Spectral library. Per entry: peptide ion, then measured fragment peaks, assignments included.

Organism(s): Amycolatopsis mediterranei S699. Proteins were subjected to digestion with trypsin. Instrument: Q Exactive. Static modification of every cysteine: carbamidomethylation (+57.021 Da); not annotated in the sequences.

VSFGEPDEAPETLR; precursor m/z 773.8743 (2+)
```
1360.605[2]
1213.559[15] "y11"
1027.504[100] "y9"
1027.257[4]
930.438[6] "y8"
816.420[6]
815.429[12] "y7"
686.377[15] "y6"
640.864[2]
615.342[21] "y5"
566.918[2]
514.255[14] "y9++"
492.244[3]
421.170[8] "internal SFGE"
413.168[2] "internal PDEA"
403.162[3]
391.197[2] "b4"
355.160[2]
342.129[3] "internal EPD"
334.139[7] "internal FGE"
316.165[7] "b3-H2O"
303.652[3]
292.129[6] "internal SFG"
286.138[3]
235.108[3] "internal SF"
213.087[2] "internal PD"
207.112[3] "internal SF-CO"
205.097[10] "internal FG"
187.107[3] "b2"
187.071[4] "internal GE"
178.054[2]
175.119[3] "y1"
129.103[2]
120.081[27] "imm(F)"
110.071[3]
```
Estimated confidence: 0.99

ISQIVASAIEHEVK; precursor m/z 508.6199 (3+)
```
1195.664[8] "y11"
1082.586[54] "y10"
983.515[89] "y9"
936.479[6]
912.477[65] "y8"
872.465[68]
871.449[14]
855.430[7]
837.417[21]
825.448[32] "y7"
817.459[29]
816.453[12]
805.451[17]
754.407[25] "y6"
738.340[21]
705.370[13]
704.376[50]
703.373[28]
692.377[22]
667.303[13]
653.859[6] "y12-NH3++"
641.327[34] "y5"
621.335[14]
605.306[17]
604.301[7]
598.336[12] "y11++"
512.280[38] "y4"
492.262[19] "y9++"
489.276[23]
456.739[17] "y8++"
442.267[13] "b4"
428.252[5] "internal SQIV"
418.241[7]
329.181[53] "b3"
311.170[27] "b3-H2O"
296.149[5]
284.174[16]
246.181[18] "y2"
242.148[12]
216.097[98]
214.156[21]
213.160[41]
210.025[5]
201.123[27] "b2"
201.087[6]
197.129[7]
196.144[7]
185.165[53]
182.060[17]
181.061[6]
175.119[16]
173.128[33] "a2"
171.112[13]
171.092[38]
159.076[7]
147.113[22] "y1"
144.081[100]
143.118[12]
136.075[6]
130.086[14] "y1-NH3"
129.102[20] "y1-H2O"
120.081[27]
110.071[13] "imm(H)"
105.066[17]
```
Estimated confidence: 0.99

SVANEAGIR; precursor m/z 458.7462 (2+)
```
730.383[54] "y7"
713.356[5] "y7-NH3"
659.349[16] "y6"
645.337[3]
642.318[2] "y6-NH3"
594.333[3]
574.296[5]
545.303[9] "y5"
527.292[2] "y5-H2O"
503.256[3]
497.283[3]
416.261[18] "y4"
345.224[8] "y3"
341.144[2]
327.166[1]
315.129[2] "internal ANE"
288.194[2]
258.145[3] "b3"
254.150[2]
249.145[1]
208.349[3]
197.129[4]
187.108[29] "b2"
186.087[4] "internal AN"
175.119[11] "y1"
171.150[3]
171.113[4] "internal VA"
169.061[1]
159.113[100] "a2"
158.092[3] "y1-NH3"
154.086[2]
143.118[4] "internal VA-CO"
136.075[1]
129.102[3]
120.081[3]
114.091[4]
110.072[1]
101.071[1]
87.056[5] "imm(N)"
86.097[20] "imm(L/I)"
84.081[3]
74.061[3]
72.081[22] "imm(V)"
70.066[15]
```
Estimated confidence: 0.99

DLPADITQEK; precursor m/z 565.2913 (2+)
```
960.512[3]
901.462[41] "y8"
889.471[6]
840.391[8]
804.409[49] "y7"
782.388[8]
758.372[3]
733.372[45] "y6"
717.395[6]
693.317[10]
640.324[7]
639.831[6]
639.328[3]
626.308[3]
618.344[14] "y5"
578.287[6]
548.290[6]
547.305[12]
505.261[18] "y4"
451.234[100] "y8++"
436.274[8]
404.214[3] "y3"
397.210[7] "b4"
390.210[3]
387.190[3] "y3-NH3"
369.214[3] "a4"
333.188[3]
303.691[3]
284.123[16] "internal PAD"
276.156[3] "y2"
271.176[6]
229.118[13] "b2"
210.024[3]
201.144[3]
201.123[83] "a2"
187.108[3]
185.165[3]
183.113[8]
178.053[12]
175.119[23]
173.092[3]
171.113[7]
169.097[23] "internal PA"
166.087[10]
157.133[3]
147.113[12] "y1"
145.097[9]
143.118[6]
143.082[3]
141.102[22] "internal PA-CO"
136.075[13]
130.086[6] "y1-NH3"
129.102[16] "y1-H2O"
129.067[3]
127.087[3]
120.081[22]
115.087[6]
110.072[10]
102.055[3] "imm(E)"
101.071[14] "imm(Q)"
86.102[3]
86.097[50] "imm(L/I)"
84.081[12] "imm(K-NH3)"
84.045[8] "imm(E-H2O)"
```
Estimated confidence: 0.99

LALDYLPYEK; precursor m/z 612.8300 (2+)
```
1111.563[7] "y9"
1040.526[22] "y8"
941.547[9]
928.438[8]
927.446[26] "y7"
870.510[14]
813.489[2]
812.419[19] "y6"
649.354[13] "y5"
586.365[3]
583.288[1]
576.295[1] "b5"
548.313[1]
536.270[81] "y4"
531.275[2]
518.263[2] "y4-H2O"
473.281[2]
463.220[2] "internal ALDY"
439.213[2] "y3"
428.264[2]
413.238[2] "b4"
392.180[13] "internal LDY"
390.165[11] "internal PYE"
300.155[5] "internal ALD"
298.215[2] "b3"
284.195[4]
279.098[2] "internal DY"
276.155[7] "y2"
261.123[5] "internal PY"
258.144[5] "y2-H2O"
253.190[2]
249.159[2]
242.147[1]
233.127[4] "internal PY-CO"
229.118[6] "internal LD"
201.123[7] "internal LD-CO"
185.128[42] "b2"
183.148[1]
178.053[2]
175.119[5]
171.113[5]
157.133[45] "a2"
147.113[2] "y1"
143.117[5]
136.075[13] "imm(Y)"
130.086[3] "y1-NH3"
129.102[5] "y1-H2O"
120.081[10]
110.071[8]
101.071[2]
86.097[100] "imm(L/I)"
```
Estimated confidence: 0.99

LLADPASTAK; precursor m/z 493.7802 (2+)
```
873.465[8] "y9"
760.382[53] "y8"
715.378[2]
689.866[3]
689.348[13] "y7"
678.369[4]
673.365[2]
668.348[3]
632.348[2]
614.277[3]
596.267[3]
595.356[2]
581.315[2]
574.319[63] "y6"
573.259[3]
571.296[3]
556.311[4] "y6-H2O"
525.232[3]
504.294[2]
428.215[3] "internal PASTA"
413.235[3] "b4"
410.202[2]
406.228[5] "y4"
357.177[2] "internal PAST"
355.163[2] "internal ADPA"
339.689[3]
335.179[2]
334.678[2]
319.198[5] "y3"
300.156[3] "internal LAD"
298.213[3] "b3"
287.662[5] "y6++"
238.119[1]
227.175[31] "b2"
218.150[2] "y2"
215.139[2]
209.104[2]
207.777[4]
201.087[2]
199.180[75] "a2"
197.128[2]
185.127[3] "internal LA"
178.054[3]
175.119[8]
171.113[2]
169.097[2] "internal PA"
159.076[5] "internal AS"
157.134[3] "internal LA-CO"
155.081[2]
147.113[3] "y1"
143.118[2]
131.082[5] "internal AS-CO"
129.102[11] "y1-H2O"
110.072[4]
102.055[8]
101.071[3]
88.040[2] "imm(D)"
87.056[4]
86.097[100] "imm(L/I)"
84.081[6] "imm(K-NH3)"
84.045[5]
74.061[4] "imm(T)"
72.081[18]
70.066[14] "imm(P)"
```
Estimated confidence: 0.99